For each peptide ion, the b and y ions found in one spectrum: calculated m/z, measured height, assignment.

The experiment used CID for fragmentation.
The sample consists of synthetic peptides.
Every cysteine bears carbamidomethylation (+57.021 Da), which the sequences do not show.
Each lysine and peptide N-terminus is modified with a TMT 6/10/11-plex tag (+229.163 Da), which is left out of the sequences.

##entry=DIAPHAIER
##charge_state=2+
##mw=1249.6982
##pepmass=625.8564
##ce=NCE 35
| peak_mz | relative abundance [%] | assignment |
| --- | --- | --- |
| 175.119 | 2 | y1 |
| 244.645 | 2 | y4^2 |
| 304.162 | 7 | y2 |
| 345.197 | 75 | b1 |
| 361.701 | 1 | y6^2 |
| 382.219 | 71 | b5^2 |
| 397.219 | 2 | y7^2 |
| 417.737 | 100 | b6^2 |
| 453.761 | 4 | y8^2 |
| 458.281 | 49 | b2 |
| 474.279 | 16 | b7^2 |
| 488.283 | 11 | y4 |
| 529.318 | 94 | b3 |
| 538.801 | 48 | b8^2 |
| 722.394 | 85 | y6 |
| 763.430 | 21 | b5 |
| 793.432 | 54 | y7 |
| 834.467 | 21 | b6 |
| 906.516 | 67 | y8 |
| 947.551 | 15 | b7 |
| 1076.594 | 53 | b8 |

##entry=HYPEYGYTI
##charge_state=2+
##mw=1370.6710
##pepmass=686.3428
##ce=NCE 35
| peak_mz | relative abundance [%] | assignment |
| --- | --- | --- |
| 233.150 | 10 | y2 |
| 367.229 | 6 | b1 |
| 378.698 | 3 | b4^2 |
| 396.213 | 1 | y3 |
| 460.229 | 10 | b5^2 |
| 488.740 | 61 | b6^2 |
| 530.292 | 26 | b2 |
| 570.272 | 74 | b7^2 |
| 616.298 | 8 | y5 |
| 620.795 | 100 | b8^2 |
| 756.388 | 19 | b4 |
| 842.393 | 19 | y7 |
| 919.451 | 21 | b5 |
| 976.473 | 18 | b6 |
| 1005.456 | 3 | y8 |
| 1139.536 | 32 | b7 |

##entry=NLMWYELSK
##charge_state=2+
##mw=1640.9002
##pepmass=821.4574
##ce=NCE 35
| peak_mz | relative abundance [%] | assignment |
| --- | --- | --- |
| 344.213 | 41 | b1 |
| 376.276 | 26 | y1 |
| 457.297 | 59 | b2 |
| 463.308 | 41 | y2 |
| 527.792 | 11 | y6^2 |
| 576.392 | 56 | y3 |
| 588.338 | 89 | b3 |
| 705.434 | 56 | y4 |
| 774.417 | 63 | b4 |
| 868.498 | 78 | y5 |
| 937.480 | 48 | b5 |
| 1054.577 | 100 | y6 |
| 1066.523 | 56 | b6 |
| 1179.607 | 30 | b7 |
| 1185.618 | 70 | y7 |
| 1266.639 | 22 | b8 |
| 1298.702 | 30 | y8 |

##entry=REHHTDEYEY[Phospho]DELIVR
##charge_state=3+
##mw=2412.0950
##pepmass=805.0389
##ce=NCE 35
| peak_mz | relative abundance [%] | assignment |
| --- | --- | --- |
| 258.161 | 2 | b2^2 |
| 274.187 | 3 | y2 |
| 315.203 | 1 | y5^2 |
| 326.690 | 2 | b3^2 |
| 372.716 | 3 | y6^2 |
| 386.271 | 7 | b1 |
| 387.271 | 5 | y3 |
| 395.220 | 10 | b4^2 |
| 445.743 | 5 | b5^2 |
| 494.231 | 29 | y7^2 |
| 500.355 | 12 | y4 |
| 503.257 | 100 | b6^2 |
| 515.314 | 6 | b2 |
| 558.752 | 8 | y8^2 |
| 567.778 | 23 | b7^2 |
| 629.398 | 30 | y5 |
| 640.284 | 4 | y9^2 |
| 649.310 | 16 | b8^2 |
| 652.373 | 9 | b3 |
| 704.805 | 9 | y10^2 |
| 713.831 | 14 | b9^2 |
| 744.425 | 9 | y6 |
| 762.319 | 8 | y11^2 |
| 789.432 | 15 | b4 |
| 812.843 | 1 | y12^2 |
| 835.346 | 8 | b10^2 |
| 881.372 | 12 | y13^2 |
| 890.479 | 2 | b5 |
| 892.859 | 26 | b11^2 |
| 949.901 | 5 | y14^2 |
| 957.381 | 10 | b12^2 |
| 987.455 | 12 | y7 |
| 1005.506 | 10 | b6 |
| 1013.923 | 11 | b13^2 |
| 1014.423 | 9 | y15^2 |
| 1070.465 | 17 | b14^2 |
| 1116.497 | 6 | y8 |
| 1119.999 | 23 | b15^2 |
| 1134.549 | 2 | b7 |
| 1279.561 | 10 | y9 |
| 1408.603 | 3 | y10 |
| 1523.630 | 2 | y11 |
| 1624.678 | 3 | y12 |

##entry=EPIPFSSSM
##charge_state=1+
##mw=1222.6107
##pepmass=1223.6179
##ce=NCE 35
| peak_mz | relative abundance [%] | assignment |
| --- | --- | --- |
| 359.213 | 13 | b1 |
| 411.154 | 1 | y4 |
| 456.266 | 21 | b2 |
| 558.223 | 2 | y5 |
| 569.350 | 100 | b3 |
| 655.276 | 89 | y6 |
| 666.402 | 3 | b4 |
| 768.360 | 2 | y7 |
| 813.471 | 34 | b5 |
| 865.412 | 57 | y8 |
| 900.503 | 27 | b6 |
| 987.535 | 22 | b7 |
| 1074.567 | 28 | b8 |

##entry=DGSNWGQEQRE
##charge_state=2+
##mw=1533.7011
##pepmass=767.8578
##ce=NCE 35
| peak_mz | relative abundance [%] | assignment |
| --- | --- | --- |
| 304.162 | 5 | y2 |
| 345.197 | 59 | b1 |
| 402.219 | 8 | b2 |
| 432.220 | 55 | y3 |
| 489.251 | 12 | b3 |
| 561.263 | 8 | y4 |
| 595.763 | 1 | y10^2 |
| 603.294 | 63 | b4 |
| 689.321 | 7 | y5 |
| 694.331 | 90 | b10^2 |
| 746.343 | 38 | y6 |
| 789.373 | 42 | b5 |
| 846.394 | 27 | b6 |
| 932.422 | 28 | y7 |
| 974.453 | 54 | b7 |
| 1046.465 | 15 | y8 |
| 1103.495 | 96 | b8 |
| 1133.497 | 9 | y9 |
| 1190.518 | 100 | y10 |
| 1231.554 | 17 | b9 |

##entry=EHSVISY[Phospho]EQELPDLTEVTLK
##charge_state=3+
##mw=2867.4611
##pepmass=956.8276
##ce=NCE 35
| peak_mz | relative abundance [%] | assignment |
| --- | --- | --- |
| 345.242 | 1 | y4^2 |
| 359.213 | 2 | b1 |
| 376.276 | 21 | y1 |
| 489.360 | 12 | y2 |
| 496.272 | 2 | b2 |
| 563.263 | 1 | b7^2 |
| 574.342 | 3 | y8^2 |
| 590.407 | 30 | y3 |
| 622.869 | 18 | y9^2 |
| 627.784 | 6 | b8^2 |
| 679.411 | 10 | y10^2 |
| 682.372 | 4 | b4 |
| 689.476 | 24 | y4 |
| 691.813 | 16 | b9^2 |
| 743.932 | 3 | y11^2 |
| 756.334 | 100 | b10^2 |
| 795.456 | 9 | b5 |
| 812.877 | 85 | b11^2 |
| 818.518 | 17 | y5 |
| 861.403 | 5 | b12^2 |
| 872.483 | 9 | y13^2 |
| 882.488 | 9 | b6 |
| 918.916 | 11 | b13^2 |
| 919.566 | 36 | y6 |
| 975.458 | 12 | b14^2 |
| 993.997 | 2 | y14^2 |
| 1025.982 | 4 | b15^2 |
| 1032.650 | 5 | y7 |
| 1037.513 | 2 | y15^2 |
| 1090.504 | 23 | b16^2 |
| 1094.055 | 5 | y16^2 |
| 1125.518 | 6 | b7 |
| 1140.038 | 40 | b17^2 |
| 1147.677 | 6 | y8 |
| 1190.562 | 11 | b18^2 |
| 1244.730 | 64 | y9 |
| 1247.104 | 12 | b19^2 |
| 1254.561 | 6 | b8 |
| 1255.635 | 5 | y19^2 |
| 1357.814 | 7 | y10 |
| 1382.619 | 3 | b9 |
| 1486.857 | 2 | y11 |
| 1511.662 | 6 | b10 |
| 1624.746 | 21 | b11 |

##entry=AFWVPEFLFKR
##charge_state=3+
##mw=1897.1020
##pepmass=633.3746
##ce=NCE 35
| peak_mz | relative abundance [%] | assignment |
| --- | --- | --- |
| 266.692 | 1 | y2^2 |
| 301.207 | 21 | b1 |
| 340.226 | 2 | y3^2 |
| 396.768 | 5 | y4^2 |
| 448.276 | 38 | b2 |
| 470.303 | 100 | y5^2 |
| 532.377 | 4 | y2 |
| 534.824 | 4 | y6^2 |
| 583.350 | 84 | y7^2 |
| 634.355 | 4 | b3 |
| 679.445 | 9 | y3 |
| 725.924 | 31 | y9^2 |
| 733.423 | 78 | b4 |
| 792.529 | 7 | y4 |
| 799.458 | 56 | y10^2 |
| 830.476 | 2 | b5 |
| 862.502 | 46 | b10^2 |
| 939.598 | 6 | y5 |
| 959.519 | 39 | b6 |
| 1068.640 | 3 | y6 |
| 1106.587 | 8 | b7 |
| 1165.693 | 46 | y7 |
| 1219.671 | 2 | b8 |
| 1264.761 | 4 | y8 |
| 1450.841 | 1 | y9 |

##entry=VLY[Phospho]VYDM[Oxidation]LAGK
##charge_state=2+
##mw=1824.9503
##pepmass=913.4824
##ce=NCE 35
| peak_mz | relative abundance [%] | assignment |
| --- | --- | --- |
| 329.239 | 24 | b1 |
| 376.276 | 80 | y1 |
| 433.297 | 32 | y2 |
| 442.323 | 16 | b2 |
| 504.334 | 27 | y3 |
| 571.310 | 6 | y8^2 |
| 617.418 | 17 | y4 |
| 685.352 | 26 | b3 |
| 692.825 | 7 | y9^2 |
| 749.367 | 13 | y10^2 |
| 764.454 | 54 | y5 |
| 784.421 | 51 | b4 |
| 947.484 | 33 | b5 |
| 1042.544 | 33 | y7 |
| 1062.511 | 100 | b6 |
| 1141.612 | 23 | y8 |
| 1209.546 | 13 | b7 |
| 1322.630 | 15 | b8 |
| 1384.642 | 14 | y9 |
| 1393.668 | 20 | b9 |
| 1450.689 | 13 | b10 |
| 1497.726 | 22 | y10 |

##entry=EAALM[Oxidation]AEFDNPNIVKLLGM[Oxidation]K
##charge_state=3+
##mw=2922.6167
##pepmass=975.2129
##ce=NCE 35
| peak_mz | relative abundance [%] | assignment |
| --- | --- | --- |
| 501.287 | 12 | b3 |
| 580.333 | 12 | y3 |
| 614.371 | 12 | b4 |
| 761.406 | 25 | b5 |
| 794.007 | 38 | y10^2 |
| 851.029 | 100 | y11^2 |
| 1059.569 | 25 | b15^2 |
| 1082.116 | 25 | y15^2 |
| 1116.111 | 25 | b16^2 |
| 1155.634 | 12 | y16^2 |
| 1172.653 | 25 | b17^2 |
| 1223.582 | 50 | b9 |
| 1274.681 | 12 | b19^2 |
| 1283.213 | 12 | y19^2 |
| 1337.625 | 12 | b10 |

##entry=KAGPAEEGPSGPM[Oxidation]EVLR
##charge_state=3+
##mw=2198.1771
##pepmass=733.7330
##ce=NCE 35
| peak_mz | relative abundance [%] | assignment |
| --- | --- | --- |
| 442.292 | 12 | b5^2 |
| 506.813 | 75 | b6^2 |
| 571.335 | 100 | b7^2 |
| 599.845 | 75 | b8^2 |
| 691.888 | 25 | b10^2 |
| 720.398 | 25 | b11^2 |
| 817.424 | 12 | y7 |
| 956.498 | 12 | b15^2 |
| 1001.508 | 25 | y9 |
| 1012.619 | 12 | b6 |
| 1058.530 | 25 | y10 |

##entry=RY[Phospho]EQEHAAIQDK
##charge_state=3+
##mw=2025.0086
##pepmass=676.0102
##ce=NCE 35
| peak_mz | relative abundance [%] | assignment |
| --- | --- | --- |
| 310.184 | 1 | y3^2 |
| 366.726 | 1 | y4^2 |
| 376.276 | 33 | y1 |
| 379.675 | 2 | b3^2 |
| 443.705 | 2 | b4^2 |
| 491.303 | 21 | y2 |
| 506.293 | 9 | y7^2 |
| 508.226 | 13 | b5^2 |
| 570.814 | 4 | y8^2 |
| 576.755 | 42 | b6^2 |
| 612.274 | 87 | b7^2 |
| 619.361 | 54 | y3 |
| 629.301 | 8 | b2 |
| 634.843 | 18 | y9^2 |
| 647.793 | 100 | b8^2 |
| 704.335 | 42 | b9^2 |
| 732.445 | 33 | y4 |
| 758.344 | 5 | b3 |
| 768.364 | 25 | b10^2 |
| 803.482 | 37 | y5 |
| 820.880 | 2 | y11^2 |
| 825.877 | 36 | b11^2 |
| 874.520 | 21 | y6 |
| 886.402 | 11 | b4 |
| 1011.578 | 3 | y7 |
| 1015.445 | 9 | b5 |
| 1152.504 | 2 | b6 |

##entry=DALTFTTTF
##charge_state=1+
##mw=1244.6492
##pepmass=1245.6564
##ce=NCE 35
| peak_mz | relative abundance [%] | assignment |
| --- | --- | --- |
| 345.197 | 3 | b1 |
| 416.234 | 21 | b2 |
| 529.318 | 48 | b3 |
| 630.366 | 60 | b4 |
| 777.434 | 88 | b5 |
| 878.482 | 100 | b6 |
| 901.467 | 2 | y8 |
| 979.530 | 78 | b7 |
| 1080.578 | 91 | b8 |

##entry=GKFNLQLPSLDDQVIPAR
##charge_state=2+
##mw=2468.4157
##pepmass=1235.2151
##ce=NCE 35
| peak_mz | relative abundance [%] | assignment |
| --- | --- | --- |
| 343.209 | 2 | y3 |
| 456.293 | 7 | y4 |
| 555.361 | 3 | y5 |
| 605.825 | 1 | y11^2 |
| 644.450 | 13 | b2 |
| 683.420 | 91 | y6 |
| 722.440 | 1 | b9^2 |
| 726.396 | 3 | y13^2 |
| 778.982 | 2 | b10^2 |
| 782.938 | 7 | y14^2 |
| 791.518 | 11 | b3 |
| 798.447 | 86 | y7 |
| 836.495 | 6 | b11^2 |
| 894.009 | 4 | b12^2 |
| 905.561 | 25 | b4 |
| 913.474 | 14 | y8 |
| 958.038 | 19 | b13^2 |
| 1007.572 | 17 | b14^2 |
| 1018.645 | 27 | b5 |
| 1026.558 | 8 | y9 |
| 1064.114 | 20 | b15^2 |
| 1092.123 | 10 | y17^2 |
| 1112.641 | 3 | b16^2 |
| 1113.590 | 10 | y10 |
| 1146.703 | 92 | b6 |
| 1148.159 | 32 | b17^2 |
| 1210.643 | 100 | y11 |
| 1259.788 | 80 | b7 |
| 1323.727 | 36 | y12 |
| 1356.840 | 3 | b8 |
| 1443.872 | 6 | b9 |
| 1451.785 | 18 | y13 |
| 1556.956 | 10 | b10 |
| 1564.869 | 20 | y14 |
| 1671.983 | 91 | b11 |
| 1678.912 | 17 | y15 |
| 1787.010 | 97 | b12 |
| 1825.981 | 16 | y16 |
| 1915.069 | 5 | b13 |